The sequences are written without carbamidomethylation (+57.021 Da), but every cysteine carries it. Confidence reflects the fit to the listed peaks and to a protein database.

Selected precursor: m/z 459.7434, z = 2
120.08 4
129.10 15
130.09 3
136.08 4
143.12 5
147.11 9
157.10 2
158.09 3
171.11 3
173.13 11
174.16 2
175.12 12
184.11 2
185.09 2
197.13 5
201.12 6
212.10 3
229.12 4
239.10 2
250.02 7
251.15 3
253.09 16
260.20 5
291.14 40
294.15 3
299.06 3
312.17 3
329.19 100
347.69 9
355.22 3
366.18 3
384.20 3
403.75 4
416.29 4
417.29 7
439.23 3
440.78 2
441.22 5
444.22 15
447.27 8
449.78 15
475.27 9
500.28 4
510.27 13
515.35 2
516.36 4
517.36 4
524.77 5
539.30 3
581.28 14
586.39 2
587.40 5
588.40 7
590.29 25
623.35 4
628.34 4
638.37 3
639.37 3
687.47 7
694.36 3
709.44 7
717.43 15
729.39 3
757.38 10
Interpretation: (-17.03)-QIIHDPGR
Reliability: very strong
Modified residues: cyclisation to pyroglutamate on the N-terminus; Calculated mass: 917.4719 Da; Explained intensity: 52%; Bond coverage: 5 of 7; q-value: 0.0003; Source protein: Large ribosomal subunit protein uL2 (RPL2, A0A1D8PF08); Residues: 47-54; Species: Candida albicans; Order not fixed by the main ion series: Q1-I2, P6-G7
Fragment ions:
- 175.12: y1
- 329.19: y3
- 444.22: y4
- 581.28: y5
- 291.14: y5^2+
- 694.36: y6
- 347.69: y6^2+
- 475.27: b4
- 590.29: b5
- 158.09: y1-NH3
- 312.17: y3-NH3
- 197.13: a2
- 447.27: a4
- 251.15: IH internal
- 253.09: HD internal
- 366.18: IHD internal
Probably co-isolated: TRLEQEIATYR (3+), giving y3 439.23, b4 500.28, y4 510.27, y5 623.35, b5 628.34, b6 757.38

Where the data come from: The biological source of the sample is Candida albicans. Conditions of this sample: strain: SC5314; material: biofilm-derived extracellular vesicles; medium: RPMI 1640 with HEPES; time: 48 h biofilm growth. The peptides come from proteins digested with trypsin. Tandem mass spectra were obtained on Q Exactive HF.